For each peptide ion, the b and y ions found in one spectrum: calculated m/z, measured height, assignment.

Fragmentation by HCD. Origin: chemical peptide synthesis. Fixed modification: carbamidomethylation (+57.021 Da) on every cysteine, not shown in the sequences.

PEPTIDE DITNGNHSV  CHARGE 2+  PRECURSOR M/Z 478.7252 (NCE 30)
118.086	9	y1+
205.118	7	y2+
229.118	100	b2+
330.166	23	b3+
342.177	23	y3+
456.220	7	y4+
513.242	35	y5+
627.284	3	y6+
728.332	10	y7+

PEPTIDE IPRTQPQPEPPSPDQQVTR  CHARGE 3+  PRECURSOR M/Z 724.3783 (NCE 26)
175.119	1	y1+
211.144	1	b2+
276.167	1	y2+
298.679	1	b5++
347.206	1	b6++
367.245	1	b3+
375.235	1	y3+
411.235	14	b7++
422.220	2	y7++
459.761	3	b8++
465.736	1	y8++
503.294	1	y4+
514.262	2	y9++
524.283	16	b9++
562.788	100	y10++
572.809	3	b10++
596.352	7	b5+
621.336	1	b11++
631.352	2	y5+
664.852	1	b12++
675.836	6	y12++
693.404	1	b6+
746.379	1	y6+
788.392	1	y14++
821.463	21	b7+
843.432	4	y7+
930.464	2	y8+
980.995	1	y17++
1027.517	7	y9+
1029.522	1	y18++
1047.558	28	b9+
1124.569	23	y10+
1253.612	1	y11+
1328.696	1	b12+
1350.665	4	y12+

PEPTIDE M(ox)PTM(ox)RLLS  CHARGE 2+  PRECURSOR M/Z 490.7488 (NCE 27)
106.050	50	y1+
219.134	13	y2+
245.095	39	b2+
325.143	4	b5++
346.143	4	b3+
381.685	39	b6++
417.231	38	y7++
438.228	100	b7++
488.319	5	y4+
635.354	19	y5+
736.402	45	y6+
833.455	42	y7+
875.448	9	b7+

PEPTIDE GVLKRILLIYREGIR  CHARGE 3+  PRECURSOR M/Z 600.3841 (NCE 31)
157.097	10	b2+
175.119	100	y1+
270.181	6	b3+
288.203	6	y2+
345.224	25	y3+
390.776	9	b7++
397.219	5	y6++
447.318	10	b8++
453.761	5	y7++
474.267	18	y4+
503.860	7	b9++
566.846	9	y9++
623.388	20	y10++
663.443	11	b11++
727.964	18	b12++
756.475	9	b13++
793.432	7	y6+
813.017	50	b14++
822.028	21	y13++
893.629	10	b8+

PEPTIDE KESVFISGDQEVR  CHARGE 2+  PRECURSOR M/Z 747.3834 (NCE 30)
175.119	15	y1+
258.145	25	b2+
274.187	27	y2+
345.177	11	b3+
444.245	18	b4+
531.289	37	y4+
591.314	15	b5+
646.315	4	y5+
703.337	29	y6+
704.398	15	b6+
790.369	100	y7+
903.453	62	y8+
963.478	9	b9+
1050.521	92	y9+
1149.590	16	y10+
1220.579	6	b11+
1236.622	54	y11+
1365.664	25	y12+